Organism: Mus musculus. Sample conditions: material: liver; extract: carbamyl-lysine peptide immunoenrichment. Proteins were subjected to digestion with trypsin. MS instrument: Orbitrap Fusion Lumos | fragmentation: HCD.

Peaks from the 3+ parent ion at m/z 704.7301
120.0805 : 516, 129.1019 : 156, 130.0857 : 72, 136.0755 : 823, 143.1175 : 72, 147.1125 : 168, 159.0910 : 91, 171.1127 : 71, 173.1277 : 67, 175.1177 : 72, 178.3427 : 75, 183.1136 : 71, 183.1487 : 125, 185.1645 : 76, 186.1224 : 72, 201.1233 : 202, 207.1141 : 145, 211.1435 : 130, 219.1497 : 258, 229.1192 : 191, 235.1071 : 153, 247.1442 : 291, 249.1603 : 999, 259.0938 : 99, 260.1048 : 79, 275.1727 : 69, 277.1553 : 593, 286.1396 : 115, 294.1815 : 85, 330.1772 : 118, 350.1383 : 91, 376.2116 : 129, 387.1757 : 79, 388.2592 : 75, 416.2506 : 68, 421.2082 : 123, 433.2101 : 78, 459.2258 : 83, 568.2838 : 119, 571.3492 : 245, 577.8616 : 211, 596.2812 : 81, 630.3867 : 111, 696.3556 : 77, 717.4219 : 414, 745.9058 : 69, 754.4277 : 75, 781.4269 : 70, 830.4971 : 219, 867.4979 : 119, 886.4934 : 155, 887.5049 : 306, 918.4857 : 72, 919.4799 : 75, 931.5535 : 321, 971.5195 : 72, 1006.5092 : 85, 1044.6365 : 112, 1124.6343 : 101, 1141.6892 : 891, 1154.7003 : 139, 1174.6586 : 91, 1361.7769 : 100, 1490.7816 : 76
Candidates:
  YIVFVEGYPLTISGK(+57.02)IQK (favoured)
Precursor neutral mass: 2111.168 Da
Peaks accounted for: 120.08: Imm-F | 129.10: y1-H2O | 130.09: y1-NH3 | 136.08: Imm-Y | 147.11: y1 | 173.13: internal IS-CO | 183.11: internal IS-H2O | 183.15: internal PL-CO | 201.12: internal IS | 211.14: internal PL | 219.15: internal VF-CO | 229.12: internal VE | 247.14: internal VF | 249.16: a2 | 275.17: y2 | 277.16: b2 | 286.14: internal VEG | 330.18: internal SGK(+57.02) | 388.26: y3 | 433.21: internal FVEG | 571.35: y10²⁺ | 630.39: y5 | 717.42: y6 | 745.91: y13²⁺ | 830.50: y7 | 931.55: y8 | 1044.64: y9 | 1141.69: y10 | 1361.78: y12